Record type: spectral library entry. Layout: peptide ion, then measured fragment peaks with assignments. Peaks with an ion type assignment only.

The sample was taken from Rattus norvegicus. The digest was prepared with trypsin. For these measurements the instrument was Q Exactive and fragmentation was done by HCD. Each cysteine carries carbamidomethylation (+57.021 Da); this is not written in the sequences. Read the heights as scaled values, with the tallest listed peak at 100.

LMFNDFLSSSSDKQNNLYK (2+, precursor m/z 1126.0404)
147.113 13 y1
217.137 39 a2
245.132 43 b2
262.119 13 FN internal
310.176 35 y2
377.143 48 FND internal
392.202 8 b3
393.159 10 MFN internal
423.260 10 y3
508.185 12 MFND internal
524.212 13 FNDF internal
604.247 9 b5-NH3
621.268 26 b5
651.342 16 y5
768.337 17 b6
779.407 17 y6
864.379 9 b7-NH3
907.493 23 y7
1003.967 20 y17(2+)
1022.518 10 y8
1109.544 20 y9
1117.523 10 p-NH3(2+)
1179.558 8 y10-NH3
1196.573 24 y10
1283.621 36 y11
1353.636 11 y12-NH3
1370.651 100 y12
1483.726 43 y13
1630.791 27 y14
1745.806 18 y15
1941.922 9 b17
Match confidence: 99%